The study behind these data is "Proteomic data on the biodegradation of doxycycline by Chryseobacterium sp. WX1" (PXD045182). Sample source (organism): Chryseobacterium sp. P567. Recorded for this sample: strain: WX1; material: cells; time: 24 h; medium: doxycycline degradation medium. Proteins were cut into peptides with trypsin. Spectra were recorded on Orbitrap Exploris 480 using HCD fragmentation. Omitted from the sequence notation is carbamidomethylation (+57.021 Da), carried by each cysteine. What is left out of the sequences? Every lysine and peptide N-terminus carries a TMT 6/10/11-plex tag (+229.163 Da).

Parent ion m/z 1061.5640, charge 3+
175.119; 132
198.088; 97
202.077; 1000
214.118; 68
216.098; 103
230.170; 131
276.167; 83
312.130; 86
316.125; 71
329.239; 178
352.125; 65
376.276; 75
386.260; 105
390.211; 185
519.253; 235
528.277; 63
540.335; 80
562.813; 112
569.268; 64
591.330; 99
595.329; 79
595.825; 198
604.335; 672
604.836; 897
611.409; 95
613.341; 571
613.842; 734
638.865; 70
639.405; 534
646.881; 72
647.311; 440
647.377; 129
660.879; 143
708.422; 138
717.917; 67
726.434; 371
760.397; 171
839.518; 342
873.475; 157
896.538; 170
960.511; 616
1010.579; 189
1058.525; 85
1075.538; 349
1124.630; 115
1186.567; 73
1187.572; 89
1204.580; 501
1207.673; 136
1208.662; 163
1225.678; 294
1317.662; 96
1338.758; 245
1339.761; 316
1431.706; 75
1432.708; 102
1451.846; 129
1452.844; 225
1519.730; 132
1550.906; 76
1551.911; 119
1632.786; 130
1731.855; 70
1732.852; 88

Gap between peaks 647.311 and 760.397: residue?
Spacing 113.086 -> leucine or isoleucine (L/I), residue mass 113.084.

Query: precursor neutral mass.
Evaluating 3 × (m/z − 1.00728) gives 3181.670 Da.

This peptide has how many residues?
It has 28 residues.

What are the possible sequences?
  VGPGVSLGNNTIIVNSNIEN[+0.9840]SLIQENTR	99%

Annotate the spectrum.
| m/z | ion |
|---|---|
| 175.119 | y1 |
| 198.088 | internal NT-H2O |
| 214.118 | internal VN |
| 216.098 | internal NT |
| 230.170 | tag ion |
| 276.167 | y2 |
| 316.125 | internal NSN |
| 329.239 | b1 |
| 386.260 | b2 |
| 390.211 | y3 |
| 519.253 | y4 |
| 540.335 | b4 |
| 611.409 | a5 |
| 639.405 | b5 |
| 647.311 | y5 |
| 708.422 | b6-H2O |
| 726.434 | b6 |
| 760.397 | y6 |
| 839.518 | b7 |
| 873.475 | y7 |
| 896.538 | b8 |
| 960.511 | y8 |
| 1010.579 | b9 |
| 1075.538 | y9 |
| 1124.630 | b10 |
| 1186.567 | y10-H2O |
| 1187.572 | y10-H2O iso1 |
| 1204.580 | y10 |
| 1207.673 | b11-H2O |
| 1225.678 | b11 |
| 1317.662 | y11 |
| 1338.758 | b12 |
| 1339.761 | b12 iso1 |
| 1431.706 | y12 |
| 1432.708 | y12 iso1 |
| 1451.846 | b13 |
| 1452.844 | b13 iso1 |
| 1550.906 | b14 |
| 1551.911 | b14 iso1 |
| 1632.786 | y14 |
| 1731.855 | y15 |
| 1732.852 | y15 iso1 |

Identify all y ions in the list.
y1, y2, y3, y4, y5, y6, y7, y8, y9, y10, y11, y12, y14 and y15.